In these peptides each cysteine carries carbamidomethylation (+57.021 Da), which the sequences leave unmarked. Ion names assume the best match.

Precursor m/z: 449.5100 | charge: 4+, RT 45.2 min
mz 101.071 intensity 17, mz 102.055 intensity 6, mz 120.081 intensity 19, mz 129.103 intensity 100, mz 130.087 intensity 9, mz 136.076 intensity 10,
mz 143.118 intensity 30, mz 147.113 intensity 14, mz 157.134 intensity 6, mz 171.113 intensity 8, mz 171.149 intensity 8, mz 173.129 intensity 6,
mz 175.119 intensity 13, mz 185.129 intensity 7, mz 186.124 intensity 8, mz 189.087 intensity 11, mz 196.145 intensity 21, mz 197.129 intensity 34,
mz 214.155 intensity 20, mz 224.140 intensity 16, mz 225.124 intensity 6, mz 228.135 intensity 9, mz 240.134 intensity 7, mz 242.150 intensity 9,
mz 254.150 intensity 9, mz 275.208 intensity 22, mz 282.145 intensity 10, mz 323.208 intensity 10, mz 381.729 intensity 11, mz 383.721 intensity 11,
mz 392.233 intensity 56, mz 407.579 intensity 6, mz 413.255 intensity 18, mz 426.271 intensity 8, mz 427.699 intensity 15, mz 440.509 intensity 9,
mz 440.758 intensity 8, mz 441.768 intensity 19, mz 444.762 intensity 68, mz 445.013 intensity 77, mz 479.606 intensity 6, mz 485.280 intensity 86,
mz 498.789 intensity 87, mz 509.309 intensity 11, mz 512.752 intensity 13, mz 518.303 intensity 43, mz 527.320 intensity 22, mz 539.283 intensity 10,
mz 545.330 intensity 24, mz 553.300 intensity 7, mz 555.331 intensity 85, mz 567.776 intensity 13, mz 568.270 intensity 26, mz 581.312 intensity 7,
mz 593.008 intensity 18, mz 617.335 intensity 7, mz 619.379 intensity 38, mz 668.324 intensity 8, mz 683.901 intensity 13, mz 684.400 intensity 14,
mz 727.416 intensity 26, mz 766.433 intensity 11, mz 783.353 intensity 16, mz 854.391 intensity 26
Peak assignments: 175.119: y1 +R; 392.233: y6²⁺; 441.768: y7²⁺ +V; 498.789: y8²⁺ +N; 555.331: y9²⁺ +L; 619.379: y10²⁺ +K; 413.255: y10³⁺; 683.901: y11²⁺ +E; 727.416: y12²⁺ +S; 485.280: y12³⁺; 518.303: y13³⁺ +V; 242.150: b2 +QL; 766.433: y6-NH3; 383.721: y6-NH3²⁺; 224.140: b2-H2O; 225.124: b2-NH3; 323.208: b3-H2O; 539.283: b5-H2O; 101.071: a1; 214.155: a2; 444.762: precursor-H2O⁴⁺; 445.013: precursor-NH3⁴⁺; 197.129: internal-VP; 228.135: internal-LN; 102.055: Imm-E; 684.400: y11²⁺ M+1
Sequences that fit:
  QLVSEKLNVPVRQQR at M+1 (85%)
Formula: C77H136N26O23
Calculated monoisotopic mass: 1793.0272 Da
Share of listed intensity explained: 59%

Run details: Biological source: Homo sapiens. For digestion, trypsin was used. Note that fragmentation was by HCD.